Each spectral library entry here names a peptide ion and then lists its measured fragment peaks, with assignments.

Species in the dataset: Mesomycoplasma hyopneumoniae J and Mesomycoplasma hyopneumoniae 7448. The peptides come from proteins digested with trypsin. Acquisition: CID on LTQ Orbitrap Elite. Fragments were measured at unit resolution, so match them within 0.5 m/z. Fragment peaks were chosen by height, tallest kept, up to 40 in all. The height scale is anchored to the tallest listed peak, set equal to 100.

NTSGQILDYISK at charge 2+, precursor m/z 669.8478
510.3	10	y4
583.3	17	b6-H2O
595.4	20	?
601.4	11	b6
602.7	13	?
611.6	24	?
612.6	11	?
625.2	28	y5
626.2	10	y5 13C
630.7	13	?
638.9	17	?
642.1	12	?
643.4	14	?
648.0	23	?
649.4	10	?
650.6	10	?
651.6	52	?
652.4	28	?
655.6	14	?
656.7	16	?
657.7	19	?
658.9	12	?
661.0	100	p-H2O^2
696.5	19	?
714.2	11	?
718.7	18	?
722.0	13	?
724.5	11	?
738.4	40	y6
779.8	16	?
811.8	12	?
812.6	13	?
817.8	12	?
828.2	13	?
837.7	13	?
851.6	26	y7
892.3	12	?
901.3	26	?
1036.6	28	y9
1123.7	47	y10
P(correct): 0.99

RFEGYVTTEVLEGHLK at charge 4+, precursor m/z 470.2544
313.2	10	?
376.3	26	?
381.9	7	?
409.3	26	?
427.4	8	?
439.5	16	?
441.1	7	?
448.2	11	?
452.2	37	?
453.2	9	?
453.9	11	?
455.0	15	?
457.3	14	?
461.2	68	?
461.9	13	?
462.9	12	?
463.9	9	?
489.3	10	?
490.2	18	b4
508.0	8	?
510.9	8	?
513.4	13	y9^2
524.2	7	?
526.1	10	?
531.3	17	?
532.4	23	?
533.5	9	?
537.7	8	?
538.6	16	?
541.2	8	?
553.9	11	?
555.1	10	?
563.8	100	y10^2
564.8	7	?
568.5	8	?
582.9	14	?
604.5	11	?
613.4	34	y11^2
638.2	10	?
653.3	46	b5
P(correct): 0.99